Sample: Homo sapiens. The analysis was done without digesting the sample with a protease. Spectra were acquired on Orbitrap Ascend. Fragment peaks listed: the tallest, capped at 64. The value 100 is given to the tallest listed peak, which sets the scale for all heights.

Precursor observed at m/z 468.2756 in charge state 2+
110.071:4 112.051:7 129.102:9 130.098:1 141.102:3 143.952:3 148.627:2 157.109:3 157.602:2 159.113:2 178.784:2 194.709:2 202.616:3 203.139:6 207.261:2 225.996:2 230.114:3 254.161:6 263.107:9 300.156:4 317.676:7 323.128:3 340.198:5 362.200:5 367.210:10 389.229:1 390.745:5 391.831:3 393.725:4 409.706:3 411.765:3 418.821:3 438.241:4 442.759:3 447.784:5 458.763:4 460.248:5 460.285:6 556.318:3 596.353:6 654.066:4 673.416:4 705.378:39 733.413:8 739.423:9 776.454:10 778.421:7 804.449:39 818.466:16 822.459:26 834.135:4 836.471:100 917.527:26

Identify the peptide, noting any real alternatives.
* VPKRDHAL | confident, 99%

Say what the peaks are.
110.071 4 H immonium
112.051 7 none
129.102 9 none
130.098 1 none
141.102 3 none
143.952 3 none
148.627 2 none
157.109 3 none
157.602 2 none
159.113 2 none
178.784 2 none
194.709 2 none
202.616 3 none
203.139 6 y2
207.261 2 none
225.996 2 none
230.114 3 none
254.161 6 none
263.107 9 none
300.156 4 none
317.676 7 none
323.128 3 none
340.198 5 y3
362.200 5 none
367.210 10 b6 2+
389.229 1 none
390.745 5 none
391.831 3 none
393.725 4 b7-H2O 2+
409.706 3 none
411.765 3 none
418.821 3 none
438.241 4 none
442.759 3 none
447.784 5 none
458.763 4 none
460.248 5 none
460.285 6 none
556.318 3 none
596.353 6 b5
654.066 4 none
673.416 4 none
705.378 39 internal PKRDHA
733.413 8 b6
739.423 9 y6
776.454 10 a7
778.421 7 none
804.449 39 b7
818.466 16 y7-H2O
822.459 26 none
834.135 4 none
836.471 100 y7
917.527 26 none

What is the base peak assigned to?
The peak at m/z 836.471 is assigned to y7, which represents the last 7 residues (PKRDHAL), charge 1+.

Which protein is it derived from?
Alpha-actinin-4 (ACTN4, O43707), residues 630 to 637.

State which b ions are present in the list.
b5, b6 and b7.

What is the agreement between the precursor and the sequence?
Theory gives m/z 468.2747; the error is then +1.9 ppm.